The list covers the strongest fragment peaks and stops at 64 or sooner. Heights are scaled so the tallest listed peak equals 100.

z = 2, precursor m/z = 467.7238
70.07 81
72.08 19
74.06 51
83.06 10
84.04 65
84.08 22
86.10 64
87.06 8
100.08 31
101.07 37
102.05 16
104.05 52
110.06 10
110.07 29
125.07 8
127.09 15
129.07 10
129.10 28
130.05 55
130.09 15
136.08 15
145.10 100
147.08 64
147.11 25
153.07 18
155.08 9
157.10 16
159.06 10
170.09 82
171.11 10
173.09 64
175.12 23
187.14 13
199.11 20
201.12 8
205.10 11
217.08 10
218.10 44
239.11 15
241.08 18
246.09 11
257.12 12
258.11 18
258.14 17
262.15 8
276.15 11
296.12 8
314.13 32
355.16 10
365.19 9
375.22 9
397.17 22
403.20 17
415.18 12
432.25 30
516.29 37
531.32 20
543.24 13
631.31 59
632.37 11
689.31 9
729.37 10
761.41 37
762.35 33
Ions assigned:
- 175.12: y1 +R
- 403.20: y3 +NN
- 516.29: y4 +I
- 631.31: y5 +D
- 762.35: y6 +M
- 173.09: b2 +AT
- 155.08: b2-H2O
- 145.10: a2
- 74.06: imm(T)
- 86.10: imm(L/I)
- 87.06: imm(N)
- 104.05: imm(M)
Possible identities:
- ATMDINNR, 0.99
PTMs: none | Chemical formula: C36H63N13O14S | Monoisotopic mass: 933.4338 Da | Precursor mass error: -0.8 ppm | Intensity explained: 31% | Bond coverage: 5 of 7 | Residues the ladder does not order: A1-T2
Looks chimeric with: TAETVGISR (2+, m/z 467.25): y2 262.15, y4 432.25, y5 531.32, y6 632.37, y7 761.41

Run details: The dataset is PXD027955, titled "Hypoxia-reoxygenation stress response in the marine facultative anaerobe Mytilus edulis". The sample is from Mytilus edulis. Experimental condition: material: digestive gland mitochondria; extract: phosphoprotein enrichment; treatment: normoxic control. Digestion protease: trypsin. The spectra were recorded on Q Exactive.